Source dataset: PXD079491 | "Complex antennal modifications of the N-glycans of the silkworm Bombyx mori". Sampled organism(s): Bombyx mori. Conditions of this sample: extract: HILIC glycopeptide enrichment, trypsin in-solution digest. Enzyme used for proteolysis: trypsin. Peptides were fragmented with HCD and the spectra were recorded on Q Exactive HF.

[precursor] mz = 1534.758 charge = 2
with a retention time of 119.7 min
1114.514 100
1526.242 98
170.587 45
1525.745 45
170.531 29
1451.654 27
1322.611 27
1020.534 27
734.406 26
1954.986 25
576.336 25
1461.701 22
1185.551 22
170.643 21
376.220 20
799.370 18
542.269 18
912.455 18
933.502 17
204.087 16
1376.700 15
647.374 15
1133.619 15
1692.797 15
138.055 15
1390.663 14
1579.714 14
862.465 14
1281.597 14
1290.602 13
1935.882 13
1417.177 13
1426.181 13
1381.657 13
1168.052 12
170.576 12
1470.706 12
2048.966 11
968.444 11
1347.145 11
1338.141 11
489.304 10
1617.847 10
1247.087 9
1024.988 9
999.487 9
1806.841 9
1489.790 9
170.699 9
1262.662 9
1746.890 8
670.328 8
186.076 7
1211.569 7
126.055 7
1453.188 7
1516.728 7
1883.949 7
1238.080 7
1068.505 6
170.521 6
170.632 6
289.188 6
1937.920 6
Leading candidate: [+57.0215]-RQAEQELSDAHEQLNELSAQSASLSAAK, very weak, 35% / RQAE[+57.0215]QELSDAHEQLNELSAQSASLSAAK, very weak, 10%
Precursor neutral mass: 3067.501 Da
Peak labels, taking the likeliest candidate: y3 289.188 | y4 376.220 | y5 489.304 | b4 542.269 | y6 576.336 | y7 647.374 | b5 670.328 | y8 734.406 | b6 799.370 | y9 862.465 | b7 912.455 | y10 933.502 | b16++ 968.444 | b8 999.487 | y11 1020.534 | b17++ 1024.988 | b18++ 1068.505 | b9 1114.514 | y12 1133.619 | b20++ 1168.052 | b10 1185.551 | b21++ 1211.569 | b22-H2O++ 1238.080 | b22++ 1247.087 | y13 1262.662 | b23-H2O++ 1281.597 | b23++ 1290.602 | b11 1322.611 | b24-H2O++ 1338.141 | b24++ 1347.145 | y14 1376.700 | b25-H2O++ 1381.657 | b25++ 1390.663 | b26-H2O++ 1417.177 | b26++ 1426.181 | b12 1451.654 | b27-NH3++ 1453.188 | b27++ 1461.701 | y15 1489.790 | parent-H2O++ 1525.745 | parent-NH3++ 1526.242 | b13 1579.714 | y16 1617.847 | b14 1692.797 | y17 1746.890 | b15 1806.841 | y18 1883.949 | b16 1935.882 | y19 1954.986 | b17 2048.966